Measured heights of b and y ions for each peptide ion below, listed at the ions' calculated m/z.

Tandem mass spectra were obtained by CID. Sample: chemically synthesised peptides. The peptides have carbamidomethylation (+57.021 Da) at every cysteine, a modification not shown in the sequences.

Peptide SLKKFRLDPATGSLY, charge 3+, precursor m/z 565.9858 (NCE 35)
165.113(1) "b3²⁺"
182.081(7) "y1"
295.165(2) "y2"
494.801(10) "b8²⁺"
578.846(2) "b10²⁺"
629.369(2) "b11²⁺"
657.880(4) "b12²⁺"
701.396(29) "b13²⁺"
708.356(3) "y7"
757.938(100) "b14²⁺"

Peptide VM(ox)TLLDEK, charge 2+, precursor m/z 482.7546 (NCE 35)
147.113(3) "y1"
247.111(20) "b2"
276.155(31) "y2"
348.159(8) "b3"
391.182(11) "y3"
433.220(7) "y7²⁺"
461.243(6) "b4"
504.266(12) "y4"
574.327(5) "b5"
617.350(15) "y5"
689.354(25) "b6"
718.398(100) "y6"
818.396(3) "b7"
865.434(10) "y7"

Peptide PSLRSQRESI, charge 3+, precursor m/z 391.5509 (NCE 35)
185.092(2) "b2"
348.177(3) "y3"
438.238(3) "y7²⁺"
477.759(2) "b8²⁺"
494.780(19) "y8²⁺"
521.275(2) "b9²⁺"
538.296(100) "y9²⁺"

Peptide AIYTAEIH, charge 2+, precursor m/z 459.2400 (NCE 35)
185.128(23) "b2"
269.161(2) "y2"
348.192(8) "b3"
367.179(26) "y6²⁺"
398.203(6) "y3"
423.721(8) "y7²⁺"
449.239(7) "b4"
469.241(12) "y4"
520.277(3) "b5"
570.288(21) "y5"
649.319(1) "b6"
733.352(100) "y6"